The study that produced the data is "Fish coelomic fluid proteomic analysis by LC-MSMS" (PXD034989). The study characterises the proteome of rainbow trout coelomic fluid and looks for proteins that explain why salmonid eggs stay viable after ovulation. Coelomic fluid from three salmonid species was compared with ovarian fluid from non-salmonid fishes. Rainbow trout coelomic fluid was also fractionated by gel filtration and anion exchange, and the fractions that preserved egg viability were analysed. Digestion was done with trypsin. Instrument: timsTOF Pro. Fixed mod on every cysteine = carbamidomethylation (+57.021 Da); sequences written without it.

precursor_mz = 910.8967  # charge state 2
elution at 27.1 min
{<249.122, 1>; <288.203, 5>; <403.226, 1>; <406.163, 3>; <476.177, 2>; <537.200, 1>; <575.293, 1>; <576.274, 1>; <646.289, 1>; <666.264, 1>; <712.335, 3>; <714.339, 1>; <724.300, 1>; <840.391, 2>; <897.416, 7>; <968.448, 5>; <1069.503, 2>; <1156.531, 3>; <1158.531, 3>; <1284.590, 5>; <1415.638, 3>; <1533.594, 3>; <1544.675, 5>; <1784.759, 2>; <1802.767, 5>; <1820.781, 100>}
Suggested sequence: FEEMQSTAGQHGDDLR (confidence 0.99)
Modified residues: none
Precursor mass error: -0.4 ppm
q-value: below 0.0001
Fragment ions:
m/z 249.12: a2
m/z 288.20: y2
m/z 403.23: y3
m/z 406.16: b3
m/z 476.18: int EMQS
m/z 537.20: b4
m/z 712.34: y6
m/z 840.39: y7
m/z 897.42: y8
m/z 968.45: y9
m/z 1069.50: y10
m/z 1156.53: y11
m/z 1284.59: y12
m/z 1415.64: y13
m/z 1533.59: b14
m/z 1544.68: y14
m/z 1820.78: prec